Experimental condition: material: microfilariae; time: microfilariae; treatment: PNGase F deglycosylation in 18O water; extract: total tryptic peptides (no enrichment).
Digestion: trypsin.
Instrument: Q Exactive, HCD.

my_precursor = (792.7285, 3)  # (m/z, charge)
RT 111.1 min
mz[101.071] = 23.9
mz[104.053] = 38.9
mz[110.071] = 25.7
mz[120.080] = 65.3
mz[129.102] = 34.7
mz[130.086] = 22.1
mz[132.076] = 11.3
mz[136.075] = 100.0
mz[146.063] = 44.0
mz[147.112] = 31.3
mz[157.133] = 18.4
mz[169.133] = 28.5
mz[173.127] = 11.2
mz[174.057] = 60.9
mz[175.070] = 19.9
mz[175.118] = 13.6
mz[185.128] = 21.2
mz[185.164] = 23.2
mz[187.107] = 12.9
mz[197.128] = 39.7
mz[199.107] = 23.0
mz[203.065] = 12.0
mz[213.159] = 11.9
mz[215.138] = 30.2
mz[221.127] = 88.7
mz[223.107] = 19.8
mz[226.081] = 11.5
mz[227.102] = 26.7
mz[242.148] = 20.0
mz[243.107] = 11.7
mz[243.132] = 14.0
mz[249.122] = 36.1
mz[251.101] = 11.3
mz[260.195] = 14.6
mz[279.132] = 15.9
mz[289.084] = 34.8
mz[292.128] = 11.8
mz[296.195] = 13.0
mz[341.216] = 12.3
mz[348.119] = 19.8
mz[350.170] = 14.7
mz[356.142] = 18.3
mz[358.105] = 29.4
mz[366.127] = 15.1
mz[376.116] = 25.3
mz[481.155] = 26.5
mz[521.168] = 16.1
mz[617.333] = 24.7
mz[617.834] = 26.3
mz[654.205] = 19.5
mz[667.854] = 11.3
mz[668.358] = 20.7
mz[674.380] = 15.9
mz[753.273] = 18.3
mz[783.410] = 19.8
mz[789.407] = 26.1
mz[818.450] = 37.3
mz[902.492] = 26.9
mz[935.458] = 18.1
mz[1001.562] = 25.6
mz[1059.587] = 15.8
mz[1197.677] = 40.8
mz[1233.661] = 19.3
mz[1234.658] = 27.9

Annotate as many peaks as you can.
y(1) +K (147.112) | y(2) +I (260.195) | y(7) (674.380) | y(8) +D (789.407) | y(9) +I (902.492) | y(10) +V (1001.562) | y(12) +PV (1197.677) | b(1) +(ac)-M (174.057) | b(2) +D (289.084) | b(3) +S (376.116) | b(5) +YD (654.205) | b(6) +V (753.273) | y(1)-H2O (129.102) | y(1)-NH3 (130.086) | b(3)-H2O (358.105) | b(4)-H2O (521.168) | a(1) (146.063) | a(3) (348.119) | int PVV (296.195) | int DSY (366.127) | int DSYD (481.155) | imm Q (101.071) | imm M (104.053) | imm Y (136.075)

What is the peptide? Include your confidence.
(ac)-MDSYDVIANQPVVIDNGSGVIK
Chance of being right: 0.99

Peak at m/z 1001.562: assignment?
m/z 1001.562 is identified as y(10), representing the last 10 residues (VIDNGSGVIK), charge 1+.

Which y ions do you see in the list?
y1, y2, y7, y8, y9, y10 and y12.